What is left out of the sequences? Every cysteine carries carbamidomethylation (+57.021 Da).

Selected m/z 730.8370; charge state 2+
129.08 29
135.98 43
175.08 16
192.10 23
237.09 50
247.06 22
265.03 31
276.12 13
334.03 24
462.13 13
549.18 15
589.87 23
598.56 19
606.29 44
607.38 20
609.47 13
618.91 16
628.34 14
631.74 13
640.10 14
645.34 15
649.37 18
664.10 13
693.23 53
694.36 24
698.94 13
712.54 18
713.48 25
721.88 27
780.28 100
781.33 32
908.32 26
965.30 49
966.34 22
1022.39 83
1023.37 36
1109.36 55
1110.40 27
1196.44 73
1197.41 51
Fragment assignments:
ion	m/z
y1	175.08
a2	237.09
b2-H2O	247.06
b2	265.03
y2	276.12
b3-H2O	334.03
y4	462.13
y5	549.18
y13-H2O(2+)	589.87
y6	606.29
y6 13C	607.38
y14(2+)	649.37
b7-NH3	664.10
y7	693.23
y7 13C	694.36
precursor-H2O(2+)	721.88
y8	780.28
y8 13C	781.33
y9	908.32
y10	965.30
y10 13C	966.34
y11	1022.39
y11 13C	1023.37
y12	1109.36
y12 13C	1110.40
y13	1196.44
y13 13C	1197.41
First choice: YTSSGGQSSGSSVTR
P(correct): 0.99
Competing matches: none
Mods: none
Precursor error: +3.8 ppm
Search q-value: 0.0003
Source protein: Uncharacterized protein (A0A913WWE5)
Residues: 2750-2764
Order not fixed by the main ion series: S12-V13

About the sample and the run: Biological source: Exaiptasia diaphana. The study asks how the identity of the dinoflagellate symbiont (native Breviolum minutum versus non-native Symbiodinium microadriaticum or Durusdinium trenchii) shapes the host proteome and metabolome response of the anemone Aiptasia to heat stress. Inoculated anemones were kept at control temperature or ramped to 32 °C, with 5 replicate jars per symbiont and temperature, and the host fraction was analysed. Proteins were cut into peptides with trypsin. Mass spectrometer: Orbitrap Fusion Lumos. Fragmentation method: HCD. Fragment tolerance: 0.5 m/z.